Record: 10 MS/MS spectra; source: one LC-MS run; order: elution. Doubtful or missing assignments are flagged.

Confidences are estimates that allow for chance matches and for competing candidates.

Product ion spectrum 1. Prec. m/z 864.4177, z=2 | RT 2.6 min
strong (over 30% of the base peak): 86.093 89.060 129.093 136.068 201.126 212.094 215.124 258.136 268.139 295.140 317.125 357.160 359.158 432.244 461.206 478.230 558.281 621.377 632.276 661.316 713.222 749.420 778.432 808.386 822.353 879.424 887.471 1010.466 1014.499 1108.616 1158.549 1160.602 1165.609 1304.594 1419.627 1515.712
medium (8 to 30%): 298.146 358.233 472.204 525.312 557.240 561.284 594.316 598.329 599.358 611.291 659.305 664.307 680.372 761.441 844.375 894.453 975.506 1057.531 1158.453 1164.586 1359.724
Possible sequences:
1. LVPNFFMAFNDASVR, probability 90%
Peaks accounted for: 86.093 -> imm(L/I), 1010.466 -> y9, 432.244 -> y4, 808.386 -> y7, 879.424 -> y8, 1304.594 -> y11, 1515.712 -> y13, 661.316 -> y6

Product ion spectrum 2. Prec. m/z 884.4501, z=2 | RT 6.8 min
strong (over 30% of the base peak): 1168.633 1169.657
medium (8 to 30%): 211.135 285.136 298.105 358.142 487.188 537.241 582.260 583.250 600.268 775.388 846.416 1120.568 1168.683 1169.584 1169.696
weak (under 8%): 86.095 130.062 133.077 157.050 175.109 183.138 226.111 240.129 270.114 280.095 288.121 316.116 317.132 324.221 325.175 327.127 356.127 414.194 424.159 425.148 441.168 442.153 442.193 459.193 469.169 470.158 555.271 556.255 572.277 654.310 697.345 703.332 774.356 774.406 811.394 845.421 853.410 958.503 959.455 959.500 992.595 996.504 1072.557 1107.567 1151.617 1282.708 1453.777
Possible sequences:
1. EWGNIPIIAAGGIWDR, probability 90%
Peaks accounted for: 1168.633 -> y11, 600.268 -> b5, 487.188 -> b4, 583.250 -> b5-NH3, 582.260 -> b5-H2O, 470.158 -> b4-NH3, 845.421 -> y8, 459.193 -> y3-NH3, 469.169 -> b4-H2O, 959.500 -> y9 13C, 958.503 -> y9, 703.332 -> y6, 86.095 -> imm(L/I), 572.277 -> y4-NH3, 1151.617 -> y11-NH3

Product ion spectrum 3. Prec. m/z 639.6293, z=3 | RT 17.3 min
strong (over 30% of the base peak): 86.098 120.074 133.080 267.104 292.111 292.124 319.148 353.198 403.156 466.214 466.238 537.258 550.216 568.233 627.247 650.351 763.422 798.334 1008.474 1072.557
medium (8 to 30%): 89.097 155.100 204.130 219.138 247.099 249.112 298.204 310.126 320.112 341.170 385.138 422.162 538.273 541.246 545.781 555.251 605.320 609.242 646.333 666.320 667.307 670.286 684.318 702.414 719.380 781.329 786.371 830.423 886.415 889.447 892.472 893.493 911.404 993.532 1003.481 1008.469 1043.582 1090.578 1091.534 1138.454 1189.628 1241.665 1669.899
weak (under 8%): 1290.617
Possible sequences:
1. DDNPQEPKTEIIENFK, probability 85%
2. DDNPQEKPTEIIENFK, probability 5%
These differ by one swap of neighbours.
Peaks accounted for for the leading candidate: 537.258 -> y4, 650.351 -> y5, 763.422 -> y6, 86.098 -> imm(L/I), 892.472 -> y7, 993.532 -> y8

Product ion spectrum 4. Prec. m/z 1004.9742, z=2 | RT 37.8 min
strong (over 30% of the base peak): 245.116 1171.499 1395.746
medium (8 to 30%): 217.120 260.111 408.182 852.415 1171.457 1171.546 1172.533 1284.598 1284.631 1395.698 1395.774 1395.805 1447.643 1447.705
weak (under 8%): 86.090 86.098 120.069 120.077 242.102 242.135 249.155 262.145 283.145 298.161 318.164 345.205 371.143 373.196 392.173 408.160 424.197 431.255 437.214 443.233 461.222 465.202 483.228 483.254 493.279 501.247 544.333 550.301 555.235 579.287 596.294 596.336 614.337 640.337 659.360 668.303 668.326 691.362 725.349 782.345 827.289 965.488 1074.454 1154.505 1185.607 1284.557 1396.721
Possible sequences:
1. GLFPFYIPYENC[Carbamidomethyl]YLGR, probability 90%
Peaks accounted for: 1171.499 -> y9, 1284.598 -> y10, 1447.643 -> y11, 120.077 -> imm(F), 86.098 -> imm(L/I), 782.345 -> y6, 725.349 -> b6, 668.326 -> y5, 1154.505 -> y9-NH3, 1074.454 -> y8, 827.289 -> int PYENC[Carbamidomethyl]Y

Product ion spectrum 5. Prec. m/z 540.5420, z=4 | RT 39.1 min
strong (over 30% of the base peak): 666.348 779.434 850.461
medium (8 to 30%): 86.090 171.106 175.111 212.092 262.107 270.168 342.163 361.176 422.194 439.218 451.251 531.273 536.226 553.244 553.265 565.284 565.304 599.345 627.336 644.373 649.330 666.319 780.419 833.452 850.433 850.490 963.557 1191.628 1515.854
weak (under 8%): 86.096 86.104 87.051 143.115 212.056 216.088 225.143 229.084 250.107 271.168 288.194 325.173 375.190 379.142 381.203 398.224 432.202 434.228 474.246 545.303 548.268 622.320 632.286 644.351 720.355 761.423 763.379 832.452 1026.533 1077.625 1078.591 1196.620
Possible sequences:
1. VAVFNLPNLNNLAITNYIR, probability 45%
2. VAVFNLPNLNNLAITNYLR, probability 45%
Leucine and isoleucine cannot be told apart here.
Peaks accounted for for the leading candidate: 666.348 -> y5, 779.434 -> y6, 565.304 -> y4, 644.373 -> b6, 850.490 -> y7, 649.330 -> y5-NH3, 553.265 -> int PNLNN, 627.336 -> b6-NH3, 833.452 -> y7-NH3, 1191.628 -> y10, 1515.854 -> y13, 963.557 -> y8, 1196.620 -> b11, 1077.625 -> y9, 548.268 -> y4-NH3, 434.228 -> y3-NH3, 325.173 -> y5-NH3²⁺, 86.096 -> imm(L/I), 644.351 -> y11-NH3²⁺, 832.452 -> y7-H2O, 761.423 -> y6-H2O, 143.115 -> a2

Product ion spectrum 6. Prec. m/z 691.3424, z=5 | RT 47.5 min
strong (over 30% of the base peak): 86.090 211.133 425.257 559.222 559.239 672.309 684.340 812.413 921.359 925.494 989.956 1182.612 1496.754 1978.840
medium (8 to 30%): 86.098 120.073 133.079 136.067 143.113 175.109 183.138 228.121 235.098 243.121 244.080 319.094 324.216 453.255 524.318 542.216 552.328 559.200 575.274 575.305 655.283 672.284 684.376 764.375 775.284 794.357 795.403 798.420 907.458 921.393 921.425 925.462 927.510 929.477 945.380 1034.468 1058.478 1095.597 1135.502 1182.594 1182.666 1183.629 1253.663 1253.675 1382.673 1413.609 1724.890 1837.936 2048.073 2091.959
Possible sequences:
1. APHFLESFQNYAPLLEVNEASGLLQC[Carbamidomethyl]VHLR, probability 90%
Peaks accounted for: 812.413 -> y6, 925.494 -> y7, 1496.754 -> y13, 1182.612 -> y10, 425.257 -> y3, 1837.936 -> y16, 795.403 -> y6-NH3, 86.098 -> imm(L/I), 1253.663 -> y22-H2O²⁺, 929.477 -> b16²⁺, 2048.073 -> y18, 1253.675 -> y11, 1095.597 -> y9, 798.420 -> y14²⁺, 764.375 -> b7-H2O, 1724.890 -> y15, 524.318 -> y4

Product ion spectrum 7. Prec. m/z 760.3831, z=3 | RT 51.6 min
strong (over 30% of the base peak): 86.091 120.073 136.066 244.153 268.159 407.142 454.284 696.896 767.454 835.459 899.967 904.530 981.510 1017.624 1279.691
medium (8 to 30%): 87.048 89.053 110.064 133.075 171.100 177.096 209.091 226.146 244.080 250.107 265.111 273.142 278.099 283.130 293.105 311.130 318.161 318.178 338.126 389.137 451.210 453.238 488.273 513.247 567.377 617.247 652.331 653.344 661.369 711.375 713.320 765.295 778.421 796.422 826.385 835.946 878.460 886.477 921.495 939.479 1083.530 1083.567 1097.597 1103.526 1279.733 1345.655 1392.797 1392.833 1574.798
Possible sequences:
1. LGFYENYLDFIHAELPLPK, probability 99%
Peaks accounted for: 904.530 -> y8, 835.459 -> y14²⁺, 981.510 -> y16²⁺, 767.454 -> y7, 899.967 -> y15²⁺, 696.896 -> y12²⁺, 1017.624 -> y9, 1279.691 -> y11, 778.421 -> y13²⁺, 318.178 -> b3, 1392.797 -> y12, 1083.567 -> y18²⁺, 567.377 -> y5, 513.247 -> int DFIH

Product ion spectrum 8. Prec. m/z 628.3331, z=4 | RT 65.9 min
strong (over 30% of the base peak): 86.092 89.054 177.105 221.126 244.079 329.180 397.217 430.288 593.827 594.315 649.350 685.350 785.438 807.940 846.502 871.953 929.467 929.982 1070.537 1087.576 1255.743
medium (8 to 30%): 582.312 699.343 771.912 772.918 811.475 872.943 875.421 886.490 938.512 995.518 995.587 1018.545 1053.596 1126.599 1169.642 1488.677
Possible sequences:
1. LGSAILVNEANELVGILSDGDVRR, probability 90%
Peaks accounted for: 1087.576 -> y10, 329.180 -> b4, 430.288 -> y3, 871.953 -> y16²⁺, 593.827 -> y11²⁺, 699.343 -> y6-H2O, 771.912 -> y14²⁺

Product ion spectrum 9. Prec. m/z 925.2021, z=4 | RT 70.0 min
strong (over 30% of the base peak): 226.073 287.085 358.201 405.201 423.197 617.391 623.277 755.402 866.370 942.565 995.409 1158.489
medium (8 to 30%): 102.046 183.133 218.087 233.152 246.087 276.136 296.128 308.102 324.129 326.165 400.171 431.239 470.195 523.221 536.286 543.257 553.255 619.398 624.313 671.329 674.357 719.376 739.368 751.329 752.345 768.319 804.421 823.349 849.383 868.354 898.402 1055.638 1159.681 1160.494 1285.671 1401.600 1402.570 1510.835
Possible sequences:
1. HWVEAQDEYENLFC[Carbamidomethyl]VVNSHAITLPIDPLFLK, probability 60%
2. other, probability 40%
Peaks accounted for: 617.391 -> y5, 942.565 -> y8, 995.409 -> b8, 405.201 -> b3-H2O, 358.201 -> y6-NH3²⁺, 866.370 -> b7, 1158.489 -> b9, 623.277 -> b5, 326.165 -> int PID, 804.421 -> y21³⁺, 1055.638 -> y9

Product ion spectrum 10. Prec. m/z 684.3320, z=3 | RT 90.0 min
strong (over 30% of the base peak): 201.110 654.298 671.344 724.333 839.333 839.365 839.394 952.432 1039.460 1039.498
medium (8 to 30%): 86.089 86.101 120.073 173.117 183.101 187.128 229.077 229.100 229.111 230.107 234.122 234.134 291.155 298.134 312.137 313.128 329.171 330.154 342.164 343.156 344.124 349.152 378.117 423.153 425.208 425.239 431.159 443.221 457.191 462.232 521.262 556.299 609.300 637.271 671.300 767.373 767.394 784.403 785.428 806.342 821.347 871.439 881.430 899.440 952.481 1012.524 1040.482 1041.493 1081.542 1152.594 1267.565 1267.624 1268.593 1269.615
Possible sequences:
1. DITLNNIDLSIDDFLDSK, probability 90%
Peaks accounted for: 839.365 -> y7, 1039.498 -> y9, 671.344 -> b6, 654.298 -> b6-NH3, 899.440 -> b8, 952.481 -> y8, 1267.624 -> y11, 1152.594 -> y10, 767.394 -> b7-NH3, 881.430 -> b8-H2O, 1081.542 -> b10-H2O, 425.239 -> b4-H2O, 1012.524 -> b9

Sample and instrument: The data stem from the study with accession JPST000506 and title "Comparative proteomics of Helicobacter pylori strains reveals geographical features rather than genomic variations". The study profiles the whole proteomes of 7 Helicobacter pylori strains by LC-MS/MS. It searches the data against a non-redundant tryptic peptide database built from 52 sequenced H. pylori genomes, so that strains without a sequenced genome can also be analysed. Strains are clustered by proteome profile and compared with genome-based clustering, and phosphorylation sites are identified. Experimental condition: organism: Helicobacter pylori. Digest: trypsin.